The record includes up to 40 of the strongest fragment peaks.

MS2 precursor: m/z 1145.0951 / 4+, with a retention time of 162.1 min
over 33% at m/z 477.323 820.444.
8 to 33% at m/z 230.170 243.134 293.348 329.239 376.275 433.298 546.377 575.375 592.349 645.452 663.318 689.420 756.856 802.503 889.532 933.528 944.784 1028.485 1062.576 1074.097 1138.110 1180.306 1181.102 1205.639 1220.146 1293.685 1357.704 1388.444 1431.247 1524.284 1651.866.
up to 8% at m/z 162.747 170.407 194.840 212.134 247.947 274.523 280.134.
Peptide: (+229.16)-VFVGGLSPDTSEEQIK(+229.16)EYFGAFGEIENIELPMDTK(+229.16) 90%
Calculated monoisotopic mass: 4576.3543 Da | Error: -0.7 ppm | Intensity explained: 54% | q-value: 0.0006 | Protein: RRM domain-containing protein (HNRNPDL, A0ABI7Z3V7) | Measured neutral mass: 4576.351 Da | Order not shown by the fragments: F2-V3, P8-E17, Y18-I28, P31-M32
Peak annotations: {"230.170": "cleaved tag", "243.134": "int. EI", "329.239": "b1", "376.275": "y1", "477.323": "y2", "575.375": "b3", "592.349": "y3", "689.420": "b5", "802.503": "b6", "820.444": "y5", "889.532": "b7", "933.528": "y6", "1062.576": "y7", "1138.110": "b17++"}

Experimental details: Sample origin: Felis catus. Sample conditions: material: kidney medulla. Protease: trypsin. Recorded on Orbitrap Fusion Lumos.